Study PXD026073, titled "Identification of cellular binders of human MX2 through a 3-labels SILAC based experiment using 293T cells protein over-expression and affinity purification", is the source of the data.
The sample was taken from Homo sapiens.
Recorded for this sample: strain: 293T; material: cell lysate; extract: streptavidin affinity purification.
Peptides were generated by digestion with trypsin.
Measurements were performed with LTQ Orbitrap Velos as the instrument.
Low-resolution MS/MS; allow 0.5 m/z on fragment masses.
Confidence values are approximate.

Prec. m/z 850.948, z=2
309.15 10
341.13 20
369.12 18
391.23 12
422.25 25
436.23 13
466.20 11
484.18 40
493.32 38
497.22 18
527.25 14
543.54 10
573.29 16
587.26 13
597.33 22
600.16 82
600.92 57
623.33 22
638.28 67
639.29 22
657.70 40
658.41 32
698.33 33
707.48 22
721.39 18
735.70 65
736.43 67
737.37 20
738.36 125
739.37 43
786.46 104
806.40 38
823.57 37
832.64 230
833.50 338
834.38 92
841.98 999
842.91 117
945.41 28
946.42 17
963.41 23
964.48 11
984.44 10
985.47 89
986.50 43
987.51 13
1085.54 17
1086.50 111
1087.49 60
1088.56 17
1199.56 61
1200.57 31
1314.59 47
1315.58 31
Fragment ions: [(309.15, "y2"), (369.12, "b4-H2O"), (422.25, "y3"), (484.18, "b5-H2O"), (597.33, "b6-H2O"), (600.16, "y10++"), (657.70, "y11++"), (707.48, "y12++"), (738.36, "y6"), (739.37, "y6 isotope"), (786.46, "y14++"), (841.98, "p-H2O++"), (945.41, "b9-H2O"), (963.41, "b9"), (964.48, "b9 isotope"), (985.47, "y8"), (986.50, "y8 isotope"), (1086.50, "y9"), (1087.49, "y9 isotope"), (1199.56, "y10"), (1200.57, "y10 isotope"), (1314.59, "y11"), (1315.58, "y11 isotope")]
Putative IDs:
1. ETGVDLTK(+4)DNMALQR(+6) (confidence 99%)
Mods: a SILAC label on K8 and a heavy SILAC label on R15 | Chemical formula: C63[13C]6H115[2H]4N21O26S | Monoisotopic mass: 1699.8808 Da | Intensity explained: 58% | Bonds covered: 9 of 14 | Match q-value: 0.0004 | Protein match: Stress-70 protein, mitochondrial (HSPA9, P38646) | Species: Homo sapiens | Neutral mass: 1699.881 Da